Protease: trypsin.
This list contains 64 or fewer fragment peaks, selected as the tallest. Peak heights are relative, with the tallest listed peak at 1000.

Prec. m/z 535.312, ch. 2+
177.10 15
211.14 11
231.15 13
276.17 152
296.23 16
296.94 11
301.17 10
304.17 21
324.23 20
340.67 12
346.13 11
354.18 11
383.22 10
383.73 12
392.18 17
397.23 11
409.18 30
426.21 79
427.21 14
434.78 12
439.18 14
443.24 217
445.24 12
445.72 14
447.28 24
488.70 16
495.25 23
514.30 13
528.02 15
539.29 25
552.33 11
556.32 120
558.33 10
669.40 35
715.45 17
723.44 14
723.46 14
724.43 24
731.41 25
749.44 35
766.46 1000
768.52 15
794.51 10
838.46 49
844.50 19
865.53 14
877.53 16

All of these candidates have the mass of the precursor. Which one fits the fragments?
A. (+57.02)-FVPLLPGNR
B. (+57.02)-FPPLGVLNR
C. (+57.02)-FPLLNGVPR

Answer: A ((+57.02)-FVPLLPGNR).

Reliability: 85%
Assignments: 443.24 is y4, 556.32 is y5, 669.40 is y6, 766.46 is y7, 383.73 is y7(2+), 865.53 is y8, 304.17 is b2, 514.30 is b4, 724.43 is b6, 426.21 is y4-NH3, 539.29 is y5-NH3, 749.44 is y7-NH3, 177.10 is a1, 276.17 is a2, 324.23 is int(PLL)